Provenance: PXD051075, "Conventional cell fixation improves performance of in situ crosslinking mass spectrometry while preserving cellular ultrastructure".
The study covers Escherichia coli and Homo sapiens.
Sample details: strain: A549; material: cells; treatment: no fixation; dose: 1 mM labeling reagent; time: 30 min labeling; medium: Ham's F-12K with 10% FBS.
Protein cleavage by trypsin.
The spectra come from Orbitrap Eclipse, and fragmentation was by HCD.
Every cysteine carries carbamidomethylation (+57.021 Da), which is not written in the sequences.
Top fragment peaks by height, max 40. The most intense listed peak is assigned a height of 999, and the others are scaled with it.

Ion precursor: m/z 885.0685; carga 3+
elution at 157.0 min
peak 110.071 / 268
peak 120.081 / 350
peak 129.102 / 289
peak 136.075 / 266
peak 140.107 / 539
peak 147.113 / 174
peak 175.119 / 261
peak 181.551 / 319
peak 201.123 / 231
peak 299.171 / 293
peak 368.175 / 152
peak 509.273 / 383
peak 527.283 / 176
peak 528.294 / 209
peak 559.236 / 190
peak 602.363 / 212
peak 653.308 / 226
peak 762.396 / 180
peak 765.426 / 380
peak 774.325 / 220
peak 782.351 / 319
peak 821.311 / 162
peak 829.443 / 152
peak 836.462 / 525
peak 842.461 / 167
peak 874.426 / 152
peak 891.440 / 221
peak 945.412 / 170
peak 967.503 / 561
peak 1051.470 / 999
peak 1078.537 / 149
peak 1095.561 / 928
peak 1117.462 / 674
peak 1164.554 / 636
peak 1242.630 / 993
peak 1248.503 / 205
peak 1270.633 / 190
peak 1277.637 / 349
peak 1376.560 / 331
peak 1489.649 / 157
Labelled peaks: {"147.11": "y1", "528.29": "y4", "762.40": "y6", "891.44": "y7", "1051.47": "y8", "1164.55": "y9", "1277.64": "y10", "368.18": "b3", "653.31": "b6", "782.35": "b7", "945.41": "b8", "1117.46": "b10", "559.24": "b10 2+", "1248.50": "b11", "1376.56": "b12", "1489.65": "b13", "129.10": "y1-H2O", "110.07": "imm. H", "136.08": "imm. Y"}
Rank 1: MVHN(+0.98)GIEYGDMQLICEAYHLMK
Estimated probability: 95%
Alternatives: nothing close
Chemical formula: C115H177N29O35S4
Calculated monoisotopic mass: 2652.1845 Da
Mass error: -0.3 ppm
Bonds covered: 13 of 21
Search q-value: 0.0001
Residues whose order the peaks leave open: M1-H3, N4-I6, G9-D10, A17-Y18, H19-M21